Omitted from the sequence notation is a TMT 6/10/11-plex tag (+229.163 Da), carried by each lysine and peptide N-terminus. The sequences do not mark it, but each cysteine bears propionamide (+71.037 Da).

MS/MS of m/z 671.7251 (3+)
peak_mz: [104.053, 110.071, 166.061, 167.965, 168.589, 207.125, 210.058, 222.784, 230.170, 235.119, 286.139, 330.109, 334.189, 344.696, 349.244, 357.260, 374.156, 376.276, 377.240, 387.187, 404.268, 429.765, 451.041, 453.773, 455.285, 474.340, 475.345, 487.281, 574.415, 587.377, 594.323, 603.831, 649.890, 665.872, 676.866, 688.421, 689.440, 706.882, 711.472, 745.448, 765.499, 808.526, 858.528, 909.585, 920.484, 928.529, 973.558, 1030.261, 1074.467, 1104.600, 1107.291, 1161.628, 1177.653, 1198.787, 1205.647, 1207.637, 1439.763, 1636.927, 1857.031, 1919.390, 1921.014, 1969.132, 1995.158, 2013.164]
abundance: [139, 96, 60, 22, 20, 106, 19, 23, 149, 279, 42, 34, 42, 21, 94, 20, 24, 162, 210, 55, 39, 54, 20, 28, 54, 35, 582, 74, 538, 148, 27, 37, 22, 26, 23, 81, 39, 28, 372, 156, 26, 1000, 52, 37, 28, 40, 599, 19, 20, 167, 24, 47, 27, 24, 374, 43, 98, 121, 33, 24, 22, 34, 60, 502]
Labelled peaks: {"y1": 376.276, "y2": 475.345, "y3": 574.415, "y4": 711.472, "y5": 808.526, "y6": 909.585, "y6^2": 455.285, "y13": 1636.927, "b1": 377.240, "b3": 587.377, "b4": 688.421, "b5": 745.448, "b6": 858.528, "b7": 973.558, "b8": 1104.600, "b9": 1205.647, "b11": 1439.763, "a1": 349.244, "a9": 1177.653, "prec": 2013.164, "internal PH-CO": 207.125, "internal PH": 235.119, "internal GLD": 286.139, "internal PHV": 334.189, "internal TGLD": 387.187, "imm. M": 104.053, "imm. H": 110.071, "cleaved tag": 230.170}
Top candidate: FPLTGLDMTPHVVK, 99%
Modified residues: only the fixed ones
Formula: C88[13C]8H155N19[15N]2O23S
Calculated monoisotopic mass: 2012.1534 Da
Precursor mass error: +0.0 ppm
Share of listed intensity explained: 85%
Bonds covered: 12 of 13
Residues the ladder does not order: P2-L3

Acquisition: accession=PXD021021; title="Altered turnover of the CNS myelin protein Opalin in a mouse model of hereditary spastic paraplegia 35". Sample: Mus musculus. Recorded for this sample: material: brain myelin; mixed conditions: wild type and FA2H knockout at 6, 13 and 17 months. The peptides come from proteins digested with trypsin. Spectra from LTQ Orbitrap Velos. The software merged each recognised isotope cluster into one peak at charge 1.